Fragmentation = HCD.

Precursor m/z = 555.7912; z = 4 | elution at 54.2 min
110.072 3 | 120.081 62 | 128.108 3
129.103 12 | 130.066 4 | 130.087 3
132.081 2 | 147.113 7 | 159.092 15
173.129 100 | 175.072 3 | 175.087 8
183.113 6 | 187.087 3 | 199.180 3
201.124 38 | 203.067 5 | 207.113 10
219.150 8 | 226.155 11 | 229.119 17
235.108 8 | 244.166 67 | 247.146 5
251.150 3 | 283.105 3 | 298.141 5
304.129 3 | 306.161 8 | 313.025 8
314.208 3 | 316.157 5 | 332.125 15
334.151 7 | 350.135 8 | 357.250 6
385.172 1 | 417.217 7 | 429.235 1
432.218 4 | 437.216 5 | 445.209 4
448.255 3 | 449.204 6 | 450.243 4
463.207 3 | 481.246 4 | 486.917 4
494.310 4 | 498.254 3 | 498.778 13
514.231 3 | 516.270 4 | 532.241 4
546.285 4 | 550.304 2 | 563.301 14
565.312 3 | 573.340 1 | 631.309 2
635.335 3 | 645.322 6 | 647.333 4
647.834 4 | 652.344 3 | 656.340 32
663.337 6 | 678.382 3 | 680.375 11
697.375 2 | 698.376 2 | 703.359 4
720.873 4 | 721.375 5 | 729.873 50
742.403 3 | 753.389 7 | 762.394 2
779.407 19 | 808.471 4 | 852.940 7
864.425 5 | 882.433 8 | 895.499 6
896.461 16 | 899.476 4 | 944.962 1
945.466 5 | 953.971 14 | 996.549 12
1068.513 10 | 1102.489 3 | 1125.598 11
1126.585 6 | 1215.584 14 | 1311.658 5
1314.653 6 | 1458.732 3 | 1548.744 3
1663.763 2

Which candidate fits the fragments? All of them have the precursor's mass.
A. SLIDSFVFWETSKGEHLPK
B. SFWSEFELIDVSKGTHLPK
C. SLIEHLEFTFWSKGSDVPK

A, that is, SLIDSFVFWETSKGEHLPK. b and y ions with a match: 25 for A, 5 for B and 5 for C.

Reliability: 99%
Peaks accounted for: 110.072 Imm-H | 120.081 Imm-F | 129.103 y1-18 | 130.087 y1-17 | 147.113 y1 | 159.092 Imm-W | 173.129 a2 | 175.072 internal DS-28 | 183.113 b2-18 | 201.124 b2 | 203.067 internal DS | 207.113 internal SF-28 | 219.150 internal FV-28 | 226.155 y2-18 | 229.119 internal ID | 235.108 internal SF | 244.166 y2 | 247.146 internal FV | 251.150 internal HL | 314.208 b3 | 332.125 internal DSF-18 | 350.135 internal DSF | 357.250 y3 | 429.235 b4 | 437.216 internal GEHL | 448.255 y8^2 | 449.204 internal DSFV | 481.246 internal SFVF | 486.917 y12^3 | 494.310 y4 | 498.254 b5-18 | 498.778 y9^2 | 516.270 b5 | 563.301 y10^2 | 645.322 b6-18 | 647.333 y11-18^2 | 647.834 y11-17^2 | 656.340 y11^2 | 663.337 b6 | 680.375 y6 | 720.873 y12-18^2 | 721.375 y12-18^2 isotope | 729.873 y12^2 | 779.407 y13^2 | 808.471 y7 | 852.940 y14^2 | 895.499 y8 | 896.461 y15^2 | 944.962 y16-18^2 | 945.466 y16-17^2 | 953.971 y16^2 | 996.549 y9 | 1125.598 y10 | 1458.732 y12